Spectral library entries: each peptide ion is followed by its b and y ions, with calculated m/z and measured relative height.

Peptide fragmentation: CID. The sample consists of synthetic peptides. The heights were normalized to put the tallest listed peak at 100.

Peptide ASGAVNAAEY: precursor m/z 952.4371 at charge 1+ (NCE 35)
311.124	2	y2
382.161	1	y3
386.203	5	b5
500.246	9	b6
567.241	11	y5
571.283	20	b7
642.321	28	b8
666.309	6	y6
737.346	3	y7
771.363	100	b9
794.368	8	y8
881.400	8	y9

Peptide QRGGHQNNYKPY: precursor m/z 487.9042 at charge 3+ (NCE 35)
143.087	1	b2++
182.081	2	y1
268.638	14	b5++
279.134	100	y2
285.167	2	b2
332.667	39	b6++
342.188	5	b3
389.689	27	b7++
399.210	3	b4
399.693	3	y6++
407.229	12	y3
446.710	39	b8++
463.722	21	y7++
528.242	62	b9++
532.251	4	y8++
536.269	50	b5
570.292	12	y4
589.273	2	y10++
592.289	87	b10++
640.816	3	b11++
664.327	5	b6
667.323	3	y11++
684.335	9	y5
778.370	3	b7
798.378	15	y6
892.413	4	b8
926.437	2	y7
1055.477	4	b9

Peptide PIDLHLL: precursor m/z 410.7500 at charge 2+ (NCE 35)
211.144	24	b2
245.186	85	y2
288.661	37	b5++
305.682	2	y5++
326.171	18	b3
345.203	100	b6++
362.224	4	y6++
382.245	15	y3
439.255	1	b4
495.329	16	y4
576.314	53	b5
610.356	86	y5
689.398	5	b6
723.440	16	y6

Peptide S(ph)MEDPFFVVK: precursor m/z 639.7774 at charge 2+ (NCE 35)
246.181	30	y2
299.046	28	b2
320.197	3	y5++
345.250	25	y3
368.723	25	y6++
426.237	13	y7++
428.089	43	b3
490.758	17	y8++
492.318	38	y4
543.116	50	b4
556.278	9	y9++
736.439	100	y6
787.237	14	b6
851.466	79	y7
934.305	19	b7
980.509	47	y8
1033.374	32	b8
1111.549	2	y9
1132.442	31	b9

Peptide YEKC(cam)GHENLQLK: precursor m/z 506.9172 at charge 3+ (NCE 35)
260.197	4	y2
293.113	12	b2
388.255	10	y3
441.246	4	y7++
452.685	6	b7++
469.756	4	y8++
501.340	17	y4
549.772	24	y9++
566.248	3	b9++
581.239	2	b4
613.819	100	y10++
615.382	12	y5
630.277	12	b10++
638.260	1	b5
678.340	21	y11++
686.819	8	b11++
744.425	16	y6
775.319	1	b6
938.505	1	y8
1098.536	1	y9